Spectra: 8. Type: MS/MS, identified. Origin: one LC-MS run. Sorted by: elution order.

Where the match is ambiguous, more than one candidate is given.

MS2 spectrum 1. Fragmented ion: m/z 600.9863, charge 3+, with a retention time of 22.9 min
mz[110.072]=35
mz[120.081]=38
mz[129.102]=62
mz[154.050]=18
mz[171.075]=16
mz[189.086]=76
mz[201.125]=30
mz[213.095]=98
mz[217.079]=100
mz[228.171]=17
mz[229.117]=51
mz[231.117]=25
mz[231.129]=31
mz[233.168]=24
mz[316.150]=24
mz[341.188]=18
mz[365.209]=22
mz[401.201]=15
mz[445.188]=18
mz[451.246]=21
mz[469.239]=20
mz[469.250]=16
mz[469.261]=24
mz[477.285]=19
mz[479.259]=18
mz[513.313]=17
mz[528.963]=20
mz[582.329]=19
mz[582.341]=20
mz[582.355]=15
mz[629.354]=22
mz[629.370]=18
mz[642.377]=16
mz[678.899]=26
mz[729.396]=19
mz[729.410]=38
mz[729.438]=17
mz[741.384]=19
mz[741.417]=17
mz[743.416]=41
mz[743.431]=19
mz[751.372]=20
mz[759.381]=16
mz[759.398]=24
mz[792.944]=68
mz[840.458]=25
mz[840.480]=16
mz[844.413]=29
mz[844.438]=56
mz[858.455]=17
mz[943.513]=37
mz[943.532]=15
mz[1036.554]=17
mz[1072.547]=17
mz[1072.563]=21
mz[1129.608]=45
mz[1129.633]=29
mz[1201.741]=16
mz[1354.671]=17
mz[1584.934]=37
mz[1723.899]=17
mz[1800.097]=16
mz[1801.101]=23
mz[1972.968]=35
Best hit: SEVEVKSVVDFIQKHG, 99%
Theoretical neutral mass: 1799.9418 Da; Protein's organism: Homo sapiens; Order not fixed by the main ion series: S1-E2, H15-G16
Assignments:
- y2, 213.095
- y3, 341.188
- y4, 469.250
- y5, 582.341
- y6, 729.410
- y6^2, 365.209
- y7, 844.438
- y8, 943.513
- y10, 1129.608
- y11^2, 629.354
- y12^2, 678.899
- y13^2, 743.416
- y14, 1584.934
- y14^2, 792.944
- y14^3, 528.963
- b2, 217.079
- b3, 316.150
- b4, 445.188
- b7, 759.381
- b8, 858.455
- b9^2, 479.259
- b10, 1072.547
- y4-H2O, 451.246
- b7-H2O, 741.384
- b8-H2O, 840.458
- a2, 189.086
- int. EV-CO, 201.125
- int. VK, 228.171
- int. EV, 229.117
- int. SVVD, 401.201
- imm(H), 110.072
- imm(F), 120.081

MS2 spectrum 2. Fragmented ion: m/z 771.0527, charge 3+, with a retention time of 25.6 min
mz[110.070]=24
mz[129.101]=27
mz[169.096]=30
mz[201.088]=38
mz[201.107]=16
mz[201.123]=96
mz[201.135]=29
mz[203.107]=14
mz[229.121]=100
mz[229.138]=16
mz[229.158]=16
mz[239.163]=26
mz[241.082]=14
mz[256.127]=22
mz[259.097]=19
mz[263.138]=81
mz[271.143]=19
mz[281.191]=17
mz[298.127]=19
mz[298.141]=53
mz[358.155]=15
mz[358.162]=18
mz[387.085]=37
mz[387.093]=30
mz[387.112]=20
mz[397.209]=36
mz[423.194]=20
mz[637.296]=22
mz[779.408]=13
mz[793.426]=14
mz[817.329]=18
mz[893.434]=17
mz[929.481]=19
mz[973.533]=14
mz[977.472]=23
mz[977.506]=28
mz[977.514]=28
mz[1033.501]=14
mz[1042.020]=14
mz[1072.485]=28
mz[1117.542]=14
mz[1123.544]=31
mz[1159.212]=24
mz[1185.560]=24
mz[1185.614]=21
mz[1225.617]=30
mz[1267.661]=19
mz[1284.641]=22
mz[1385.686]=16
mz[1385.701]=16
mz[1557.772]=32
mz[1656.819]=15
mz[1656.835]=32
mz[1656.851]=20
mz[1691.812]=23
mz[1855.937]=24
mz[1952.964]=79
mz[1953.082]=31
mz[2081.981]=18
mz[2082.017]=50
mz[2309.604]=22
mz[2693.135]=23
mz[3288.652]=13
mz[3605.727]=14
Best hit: VEEPAEVTATVLASRDDHGAPF, 90%
Theoretical neutral mass: 2310.1128 Da; Protein's organism: Homo sapiens; Order not fixed by the main ion series: V1-E2, P4-A5, T8-A9, A13-A20, P21-F22
Assignments:
- y2, 263.138
- y10, 1072.485
- y11, 1185.560
- y12, 1284.641
- y13, 1385.686
- y15, 1557.772
- y15^2, 779.408
- y16, 1656.835
- y17^2, 893.434
- y19^2, 977.472
- y20^2, 1042.020
- b2, 229.121
- b3, 358.162
- y20-NH3^2, 1033.501
- b6-H2O, 637.296
- a2, 201.123
- int. EPA, 298.141
- int. PAEV, 397.209
- imm(H), 110.070

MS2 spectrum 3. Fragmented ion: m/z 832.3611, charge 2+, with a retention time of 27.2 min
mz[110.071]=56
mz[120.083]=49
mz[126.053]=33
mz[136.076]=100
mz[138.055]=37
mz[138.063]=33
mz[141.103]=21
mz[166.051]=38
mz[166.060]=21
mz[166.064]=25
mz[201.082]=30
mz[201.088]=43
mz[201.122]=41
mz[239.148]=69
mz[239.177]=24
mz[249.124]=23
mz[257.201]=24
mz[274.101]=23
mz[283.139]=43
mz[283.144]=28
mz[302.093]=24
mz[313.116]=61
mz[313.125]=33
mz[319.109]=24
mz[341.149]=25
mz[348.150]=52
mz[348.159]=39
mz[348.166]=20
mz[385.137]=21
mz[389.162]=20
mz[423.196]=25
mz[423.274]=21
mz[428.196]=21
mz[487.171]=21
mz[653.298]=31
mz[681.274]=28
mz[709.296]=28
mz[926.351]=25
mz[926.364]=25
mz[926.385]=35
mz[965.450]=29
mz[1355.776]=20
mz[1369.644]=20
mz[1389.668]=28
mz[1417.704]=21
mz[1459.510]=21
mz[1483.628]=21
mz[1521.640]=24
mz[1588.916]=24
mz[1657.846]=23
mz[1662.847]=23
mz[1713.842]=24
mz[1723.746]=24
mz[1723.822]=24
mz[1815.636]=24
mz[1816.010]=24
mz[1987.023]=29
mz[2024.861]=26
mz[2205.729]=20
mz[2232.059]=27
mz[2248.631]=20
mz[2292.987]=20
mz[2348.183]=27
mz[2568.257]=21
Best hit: AEFYLNPDQSGEFM(+15.99), 90%
Theoretical neutral mass: 1662.6872 Da; Protein's organism: Homo sapiens; Order not fixed by the main ion series: A1-E2, Y4-N6, P7-E12
Assignments:
- y1, 166.051
- y2, 313.125
- y8, 926.351
- b2, 201.088
- b3, 348.159
- y2-CH4SO, 249.124
- imm(F), 120.083
- imm(Y), 136.076

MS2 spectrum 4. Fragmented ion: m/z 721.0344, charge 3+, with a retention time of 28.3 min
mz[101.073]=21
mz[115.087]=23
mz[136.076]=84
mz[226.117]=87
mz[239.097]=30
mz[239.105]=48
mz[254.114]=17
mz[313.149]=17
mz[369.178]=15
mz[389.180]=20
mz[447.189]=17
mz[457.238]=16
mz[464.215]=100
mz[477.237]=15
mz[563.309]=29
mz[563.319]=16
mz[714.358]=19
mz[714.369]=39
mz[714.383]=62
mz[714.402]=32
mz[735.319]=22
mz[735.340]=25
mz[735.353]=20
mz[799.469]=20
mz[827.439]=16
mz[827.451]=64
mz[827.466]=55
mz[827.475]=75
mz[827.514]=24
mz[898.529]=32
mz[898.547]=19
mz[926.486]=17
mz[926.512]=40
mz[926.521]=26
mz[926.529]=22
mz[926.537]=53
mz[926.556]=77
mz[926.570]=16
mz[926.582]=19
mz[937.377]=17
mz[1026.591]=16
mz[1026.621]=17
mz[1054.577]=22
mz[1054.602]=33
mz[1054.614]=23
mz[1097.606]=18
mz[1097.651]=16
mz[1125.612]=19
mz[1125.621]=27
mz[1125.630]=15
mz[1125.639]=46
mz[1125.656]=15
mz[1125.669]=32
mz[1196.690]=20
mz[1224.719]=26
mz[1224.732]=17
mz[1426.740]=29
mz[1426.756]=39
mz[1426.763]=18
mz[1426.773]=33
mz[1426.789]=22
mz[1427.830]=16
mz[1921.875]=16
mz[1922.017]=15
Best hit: VERLSELVQAVSDPSSPQYG, 90%
Theoretical neutral mass: 2160.0699 Da; Protein's organism: Homo sapiens; Order not fixed by the main ion series: V1-E6, S12-D13, P14-S16, P17-Q18, Y19-G20
Assignments:
- y2, 239.105
- y4, 464.215
- y7, 735.340
- y9, 937.377
- b6, 714.383
- b7, 827.466
- b8, 926.529
- b9, 1054.577
- b10, 1125.630
- b10^2, 563.319
- b11, 1224.719
- b13, 1426.756
- y4-NH3, 447.189
- a7, 799.469
- a8, 898.547
- a9, 1026.591
- a11, 1196.690
- int. SPQ, 313.149
- int. PSSP, 369.178
- int. PQY, 389.180
- imm(Q), 101.073
- imm(Y), 136.076

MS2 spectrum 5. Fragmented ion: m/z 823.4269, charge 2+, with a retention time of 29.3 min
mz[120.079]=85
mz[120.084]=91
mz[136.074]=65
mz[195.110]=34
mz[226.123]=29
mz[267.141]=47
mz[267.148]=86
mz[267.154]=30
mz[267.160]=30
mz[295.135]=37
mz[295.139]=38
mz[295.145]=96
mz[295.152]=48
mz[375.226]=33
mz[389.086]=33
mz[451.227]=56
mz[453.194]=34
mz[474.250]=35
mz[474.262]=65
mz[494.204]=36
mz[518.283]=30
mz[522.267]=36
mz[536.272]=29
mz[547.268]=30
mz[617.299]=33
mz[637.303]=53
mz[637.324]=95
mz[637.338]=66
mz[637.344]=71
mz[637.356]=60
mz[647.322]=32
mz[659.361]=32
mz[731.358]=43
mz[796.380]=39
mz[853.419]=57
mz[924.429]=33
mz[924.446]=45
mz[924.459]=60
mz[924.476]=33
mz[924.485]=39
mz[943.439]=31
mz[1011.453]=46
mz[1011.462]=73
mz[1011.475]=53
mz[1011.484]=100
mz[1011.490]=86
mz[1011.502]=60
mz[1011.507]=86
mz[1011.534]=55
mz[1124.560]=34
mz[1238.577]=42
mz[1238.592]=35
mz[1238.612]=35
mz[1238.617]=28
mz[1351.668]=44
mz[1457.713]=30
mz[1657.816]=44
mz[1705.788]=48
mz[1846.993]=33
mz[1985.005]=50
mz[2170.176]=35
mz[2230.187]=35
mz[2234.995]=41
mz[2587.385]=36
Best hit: FFINLSATDYPTRT, 99%
Theoretical neutral mass: 1644.8148 Da; Protein's organism: Homo sapiens; Order not fixed by the main ion series: T8-D9, P11-T14
Assignments:
- y4, 474.262
- y5, 637.324
- y7, 853.419
- y8, 924.446
- y9, 1011.475
- y10, 1124.560
- y11, 1238.592
- y12, 1351.668
- b2, 295.145
- b4, 522.267
- a2, 267.148
- imm(F), 120.079
- imm(Y), 136.074

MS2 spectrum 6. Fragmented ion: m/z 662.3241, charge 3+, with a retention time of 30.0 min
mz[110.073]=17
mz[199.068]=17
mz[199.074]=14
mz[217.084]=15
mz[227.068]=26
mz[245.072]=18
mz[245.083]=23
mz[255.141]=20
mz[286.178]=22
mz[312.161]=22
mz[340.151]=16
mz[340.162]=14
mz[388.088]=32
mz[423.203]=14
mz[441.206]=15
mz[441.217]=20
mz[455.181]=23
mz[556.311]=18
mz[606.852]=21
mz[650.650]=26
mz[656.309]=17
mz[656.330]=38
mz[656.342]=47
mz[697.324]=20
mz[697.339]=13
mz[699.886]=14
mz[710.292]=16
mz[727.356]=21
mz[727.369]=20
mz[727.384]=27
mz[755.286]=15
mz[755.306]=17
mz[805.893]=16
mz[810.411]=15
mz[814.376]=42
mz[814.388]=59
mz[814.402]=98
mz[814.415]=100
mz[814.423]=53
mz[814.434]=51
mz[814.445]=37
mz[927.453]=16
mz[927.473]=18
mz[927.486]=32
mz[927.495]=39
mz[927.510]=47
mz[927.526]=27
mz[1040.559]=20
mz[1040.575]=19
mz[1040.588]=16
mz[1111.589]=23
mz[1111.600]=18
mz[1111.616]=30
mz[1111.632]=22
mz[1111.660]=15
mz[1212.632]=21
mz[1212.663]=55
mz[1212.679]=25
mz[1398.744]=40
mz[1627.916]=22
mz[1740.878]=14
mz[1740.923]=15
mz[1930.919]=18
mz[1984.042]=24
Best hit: EDLDNWTALISASKEGHV, 99%
Theoretical neutral mass: 1983.9538 Da; Protein's organism: Homo sapiens; Order not fixed by the main ion series: E1-D2, L3-N5, S13-K14, H17-V18
Assignments:
- y2, 255.141
- y3, 312.161
- y4, 441.206
- y6, 656.342
- y7, 727.369
- y8, 814.402
- y9, 927.486
- y10, 1040.575
- y11, 1111.616
- y11^2, 556.311
- y12, 1212.663
- y12^2, 606.852
- y13, 1398.744
- y13^2, 699.886
- y16, 1740.878
- b2, 245.072
- y4-H2O, 423.203
- y15-NH3^2, 805.893
- b2-H2O, 227.068
- b3-H2O, 340.151
- b4-H2O, 455.181
- b6-H2O, 755.306
- a2, 217.084
- prec-H2O^3, 656.330
- int. TAL, 286.178
- imm(H), 110.073

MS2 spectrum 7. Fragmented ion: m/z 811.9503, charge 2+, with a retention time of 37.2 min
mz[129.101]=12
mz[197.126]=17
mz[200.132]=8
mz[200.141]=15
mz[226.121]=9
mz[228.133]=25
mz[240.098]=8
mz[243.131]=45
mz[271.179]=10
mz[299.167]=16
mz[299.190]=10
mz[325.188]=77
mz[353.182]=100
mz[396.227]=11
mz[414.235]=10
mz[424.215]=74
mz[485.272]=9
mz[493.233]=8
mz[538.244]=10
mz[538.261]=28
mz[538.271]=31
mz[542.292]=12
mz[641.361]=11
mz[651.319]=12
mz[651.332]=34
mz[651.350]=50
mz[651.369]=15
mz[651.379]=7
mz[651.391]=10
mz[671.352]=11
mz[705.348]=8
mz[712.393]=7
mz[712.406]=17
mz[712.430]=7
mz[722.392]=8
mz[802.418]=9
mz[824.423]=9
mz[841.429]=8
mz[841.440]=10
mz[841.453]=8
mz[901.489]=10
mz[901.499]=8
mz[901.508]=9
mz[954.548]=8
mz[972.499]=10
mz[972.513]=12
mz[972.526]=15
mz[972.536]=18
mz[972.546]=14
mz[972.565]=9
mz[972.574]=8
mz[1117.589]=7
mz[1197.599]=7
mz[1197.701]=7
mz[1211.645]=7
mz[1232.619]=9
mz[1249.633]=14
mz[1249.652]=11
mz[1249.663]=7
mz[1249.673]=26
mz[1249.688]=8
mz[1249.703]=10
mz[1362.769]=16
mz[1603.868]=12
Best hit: (-17.03)-QGALANIAVDKANLEI, 99%
Theoretical neutral mass: 1621.8675 Da; Protein's organism: Homo sapiens; Order not fixed by the main ion series: Q1-A3, V9-N13, L14-I16
Assignments:
- y8, 901.499
- y9, 972.536
- b3, 240.098
- b4, 353.182
- b5, 424.215
- b6, 538.261
- b7, 651.350
- b8, 722.392
- b13, 1249.652
- y2-H2O, 243.131
- b8-NH3, 705.348
- b12-H2O, 1117.589
- b13-NH3, 1232.619
- a4, 325.188
- a5, 396.227
- int. KA, 200.141
- int. NI, 228.133
- int. LAN, 299.167
- int. AVDK, 414.235

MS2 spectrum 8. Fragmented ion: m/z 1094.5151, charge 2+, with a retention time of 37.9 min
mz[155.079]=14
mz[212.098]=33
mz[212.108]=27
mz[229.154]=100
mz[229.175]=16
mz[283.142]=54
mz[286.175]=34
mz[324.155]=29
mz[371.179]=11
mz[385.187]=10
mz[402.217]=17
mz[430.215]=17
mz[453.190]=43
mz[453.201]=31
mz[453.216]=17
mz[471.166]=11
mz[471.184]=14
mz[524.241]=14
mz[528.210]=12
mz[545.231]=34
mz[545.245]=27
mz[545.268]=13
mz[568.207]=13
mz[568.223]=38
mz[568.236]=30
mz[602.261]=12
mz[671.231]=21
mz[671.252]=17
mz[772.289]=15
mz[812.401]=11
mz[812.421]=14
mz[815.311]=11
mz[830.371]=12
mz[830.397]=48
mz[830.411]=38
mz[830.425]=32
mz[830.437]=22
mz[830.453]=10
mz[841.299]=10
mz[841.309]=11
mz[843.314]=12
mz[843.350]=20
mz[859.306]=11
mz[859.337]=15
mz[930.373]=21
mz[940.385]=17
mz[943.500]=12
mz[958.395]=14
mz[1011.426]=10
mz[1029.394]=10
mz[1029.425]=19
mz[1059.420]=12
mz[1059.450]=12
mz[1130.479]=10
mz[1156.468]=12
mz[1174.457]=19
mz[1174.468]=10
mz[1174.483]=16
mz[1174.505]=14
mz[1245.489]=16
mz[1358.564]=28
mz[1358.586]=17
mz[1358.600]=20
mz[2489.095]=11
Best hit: APPEEDCTSVTDLPNAFDGPI, 90%
Theoretical neutral mass: 2186.9678 Da; Protein's organism: Homo sapiens; Order not fixed by the main ion series: A1-E5, D6-T8, P14-D18, P20-I21
Assignments:
- y2, 229.154
- y3, 286.175
- y8, 830.411
- y9, 943.500
- b5, 524.241
- b8, 843.314
- b9, 930.373
- b10, 1029.425
- b11, 1130.479
- b12, 1245.489
- b13, 1358.586
- y8-H2O, 812.401
- b10-H2O, 1011.426
- int. PNA, 283.142
- int. PPE, 324.155
- int. PNAF, 430.215
- int. PPEE, 453.201
- int. PNAFD, 545.245
- int. PPEED, 568.223
- int. PNAFDG, 602.261
- int. PPEEDC, 671.231

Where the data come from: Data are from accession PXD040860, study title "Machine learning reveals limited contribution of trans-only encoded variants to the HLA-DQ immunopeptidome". Sampled organism(s): Homo sapiens. Conditions of this sample: run type: fraction series; strain: IHW09060; material: HLA-homozygous B lymphoblastoid cells; medium: RPMI with 15% fetal bovine serum and sodium pyruvate; extract: HLA-DQ-bound peptides (SPVL3 antibody affinity eluate); fraction: RP-HPLC fraction 24. Was there a digestion step? No, the peptides were measured without protease treatment. For these measurements the instrument was TripleTOF 5600.